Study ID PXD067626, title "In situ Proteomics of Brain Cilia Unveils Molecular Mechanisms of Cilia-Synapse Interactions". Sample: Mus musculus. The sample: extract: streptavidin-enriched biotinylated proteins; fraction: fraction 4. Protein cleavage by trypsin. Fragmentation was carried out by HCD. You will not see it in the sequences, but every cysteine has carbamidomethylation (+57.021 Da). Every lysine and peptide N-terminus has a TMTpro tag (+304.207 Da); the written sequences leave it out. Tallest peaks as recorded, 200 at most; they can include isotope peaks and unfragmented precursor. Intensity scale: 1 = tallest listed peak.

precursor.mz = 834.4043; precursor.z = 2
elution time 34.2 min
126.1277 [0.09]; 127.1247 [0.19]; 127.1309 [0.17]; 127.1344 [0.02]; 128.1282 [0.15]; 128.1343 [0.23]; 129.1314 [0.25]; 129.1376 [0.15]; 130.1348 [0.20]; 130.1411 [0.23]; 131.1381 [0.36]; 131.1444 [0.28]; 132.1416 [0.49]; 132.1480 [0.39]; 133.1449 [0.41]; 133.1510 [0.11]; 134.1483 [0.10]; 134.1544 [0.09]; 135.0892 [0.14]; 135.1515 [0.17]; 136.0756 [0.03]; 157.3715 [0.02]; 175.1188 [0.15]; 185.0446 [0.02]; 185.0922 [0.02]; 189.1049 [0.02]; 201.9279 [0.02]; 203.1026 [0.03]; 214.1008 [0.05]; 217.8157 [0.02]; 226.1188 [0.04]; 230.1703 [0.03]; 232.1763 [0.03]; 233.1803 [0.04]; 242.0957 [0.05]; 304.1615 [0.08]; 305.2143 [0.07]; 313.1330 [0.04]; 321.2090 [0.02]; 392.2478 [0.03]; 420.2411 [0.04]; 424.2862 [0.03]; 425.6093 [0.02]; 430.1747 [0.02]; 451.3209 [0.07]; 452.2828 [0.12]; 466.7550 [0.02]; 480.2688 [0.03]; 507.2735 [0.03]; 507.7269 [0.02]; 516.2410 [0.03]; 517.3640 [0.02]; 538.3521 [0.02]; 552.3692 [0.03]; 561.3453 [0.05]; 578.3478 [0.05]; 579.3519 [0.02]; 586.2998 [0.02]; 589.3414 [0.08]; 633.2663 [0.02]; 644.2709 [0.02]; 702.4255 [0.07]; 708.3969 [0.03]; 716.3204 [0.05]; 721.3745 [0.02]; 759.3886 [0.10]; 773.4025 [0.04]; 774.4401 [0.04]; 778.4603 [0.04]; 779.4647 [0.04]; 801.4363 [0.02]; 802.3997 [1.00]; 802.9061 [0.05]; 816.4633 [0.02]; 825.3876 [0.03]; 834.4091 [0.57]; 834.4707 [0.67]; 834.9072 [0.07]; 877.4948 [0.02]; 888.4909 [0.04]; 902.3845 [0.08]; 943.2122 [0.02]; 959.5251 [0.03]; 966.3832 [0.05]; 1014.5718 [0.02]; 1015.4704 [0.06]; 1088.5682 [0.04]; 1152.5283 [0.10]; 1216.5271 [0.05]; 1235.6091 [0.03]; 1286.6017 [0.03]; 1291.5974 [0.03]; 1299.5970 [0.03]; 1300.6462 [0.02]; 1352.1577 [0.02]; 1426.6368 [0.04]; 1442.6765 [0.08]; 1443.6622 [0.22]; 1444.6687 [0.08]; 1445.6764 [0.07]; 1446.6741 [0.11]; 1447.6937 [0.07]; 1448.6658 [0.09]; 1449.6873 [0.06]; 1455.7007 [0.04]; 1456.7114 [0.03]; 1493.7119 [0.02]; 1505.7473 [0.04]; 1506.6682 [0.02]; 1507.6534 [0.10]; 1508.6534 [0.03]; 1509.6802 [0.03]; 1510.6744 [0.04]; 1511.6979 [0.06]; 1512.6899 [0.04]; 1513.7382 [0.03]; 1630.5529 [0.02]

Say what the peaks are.
  175.12 y1 +R
  304.16 y2 +E
  966.38 y8
  1216.53 y10 +HL
  452.28 b1 +F
  589.34 b2 +H
  702.43 b3 +L
  888.49 b5 +GE
  959.53 b6 +A
  480.27 b6^2
  1088.57 b7 +E
  1235.61 b8 +M(ox)
  516.24 y4-CH4SO
  716.32 y6-CH4SO
  902.38 y8-CH4SO
  1015.47 y9-CH4SO
  1152.53 y10-CH4SO
  1300.65 b9-CH4SO
  424.29 a1
  561.35 a2
  802.40 precursor-CH4SO^2
  834.41 precursor^2
  305.21 tag ion
  126.13 tag reporter
  127.12 tag reporter
  127.13 tag reporter
  127.13 tag reporter
  128.13 tag reporter
  128.13 tag reporter
  129.13 tag reporter
  129.14 tag reporter
  130.13 tag reporter
  130.14 tag reporter
  131.14 tag reporter
  131.14 tag reporter
  132.14 tag reporter
  132.15 tag reporter
  133.14 tag reporter
  133.15 tag reporter
  134.15 tag reporter
  134.15 tag reporter
  135.15 tag reporter
  802.91 precursor-CH4SO^2+i
  834.91 precursor^2+i

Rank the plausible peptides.
FHLGEAEM(ox)EER [high, 99%]